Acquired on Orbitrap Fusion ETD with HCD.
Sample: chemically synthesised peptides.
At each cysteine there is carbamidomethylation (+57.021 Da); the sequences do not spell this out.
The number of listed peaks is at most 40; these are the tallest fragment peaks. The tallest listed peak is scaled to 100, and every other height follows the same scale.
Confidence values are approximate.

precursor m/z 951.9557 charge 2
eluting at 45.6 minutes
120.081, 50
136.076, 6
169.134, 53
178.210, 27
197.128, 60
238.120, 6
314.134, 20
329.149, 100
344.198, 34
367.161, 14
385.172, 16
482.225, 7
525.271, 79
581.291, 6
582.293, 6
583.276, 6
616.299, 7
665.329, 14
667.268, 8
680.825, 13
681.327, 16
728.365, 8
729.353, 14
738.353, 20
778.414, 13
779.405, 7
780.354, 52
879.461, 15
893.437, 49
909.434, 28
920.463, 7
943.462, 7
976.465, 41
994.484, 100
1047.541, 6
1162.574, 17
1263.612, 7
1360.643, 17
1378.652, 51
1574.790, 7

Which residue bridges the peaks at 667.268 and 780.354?
The spacing comes out at 113.086. That corresponds to leucine or isoleucine (L/I), residue mass 113.084.

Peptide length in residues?
The peptide has 17 residues.

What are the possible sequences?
{"DPSETHILTPASEPVFY": 0.90}

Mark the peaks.
mz,ion
120.081,imm F
136.076,imm Y
169.134,int. PV-CO
197.128,int. PV
314.134,int. PSE
329.149,y2
344.198,int. PVF
385.172,int. PASE
482.225,int. PASEP
525.271,y4
581.291,int. PASEPV
616.299,b12-H2O 2+
665.329,int. PSETHI
667.268,b6
680.825,b13-H2O 2+
681.327,b13-H2O 2+ 13C
729.353,b14-H2O 2+
738.353,b14 2+
780.354,b7
893.437,b8
909.434,y8
976.465,b9-H2O
994.484,b9
1162.574,b11
1360.643,b13-H2O
1378.652,b13

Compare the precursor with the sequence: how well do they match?
Against the calculated m/z of 951.9596, the error is -4.1 ppm.

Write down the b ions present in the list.
b6, b7, b8, b9, b11, b13 and b14.

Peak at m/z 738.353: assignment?
m/z 738.353 is due to b14 2+, that is, the first 14 residues (DPSETHILTPASEP), charge 2+.

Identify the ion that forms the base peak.
m/z 994.484 is labelled b9, which refers to the first 9 residues (DPSETHILT), charge 1+.